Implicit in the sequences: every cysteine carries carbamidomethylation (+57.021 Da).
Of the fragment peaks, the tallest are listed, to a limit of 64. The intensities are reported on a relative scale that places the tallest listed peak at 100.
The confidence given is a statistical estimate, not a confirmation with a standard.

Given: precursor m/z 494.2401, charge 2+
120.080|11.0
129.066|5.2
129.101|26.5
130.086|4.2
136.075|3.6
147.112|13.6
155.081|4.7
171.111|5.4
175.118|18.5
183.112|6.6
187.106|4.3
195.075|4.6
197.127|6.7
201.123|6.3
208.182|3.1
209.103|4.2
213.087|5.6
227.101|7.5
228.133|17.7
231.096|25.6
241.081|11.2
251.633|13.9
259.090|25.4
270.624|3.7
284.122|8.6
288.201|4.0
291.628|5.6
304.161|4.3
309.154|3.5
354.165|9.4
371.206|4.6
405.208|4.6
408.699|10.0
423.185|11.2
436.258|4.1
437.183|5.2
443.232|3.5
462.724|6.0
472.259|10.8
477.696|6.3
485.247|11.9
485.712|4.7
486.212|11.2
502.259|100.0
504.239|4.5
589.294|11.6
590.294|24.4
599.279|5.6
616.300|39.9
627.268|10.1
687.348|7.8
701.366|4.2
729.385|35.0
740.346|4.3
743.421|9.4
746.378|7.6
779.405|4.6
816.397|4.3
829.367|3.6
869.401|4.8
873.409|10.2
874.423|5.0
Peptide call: EELNPTER - near certain
Chemical formula: C40H66N12O17
Backbone bonds with an ion: 6 of 7
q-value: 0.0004
Source protein: Hypersensitive to pore-forming toxin protein 40 (hpo-40, Q23647)
Location: 27-34
Organism: Caenorhabditis elegans
Precursor neutral mass: 986.466 Da
Assignments:
175.12 y1
228.13 internal-LN
231.10 a2
241.08 b2-H2O
251.63 y4++
259.09 b2
304.16 y2
354.17 b3-H2O
405.21 y3
486.21 b4
502.26 y4
599.28 y5-NH3
616.30 y5
729.39 y6

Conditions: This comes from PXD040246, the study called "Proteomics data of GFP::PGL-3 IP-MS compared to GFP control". Sample: Caenorhabditis elegans. Embryo extracts incubated with GFP-Trap beads, washed, boiled in SDS buffer, SDS-PAGE and in-gel digestion; nanoLC (C18, 73-min gradient) on Orbitrap Exploris 480 with FAIMS Pro (CV -45/-65), DDA, label-free quantification. The sample: material: embryos; treatment: heat stress (26 °C); extract: GFP-Trap immunoprecipitation. Cleaved with trypsin. The measurements used Orbitrap Exploris 480 as the mass spectrometer and HCD for fragmentation.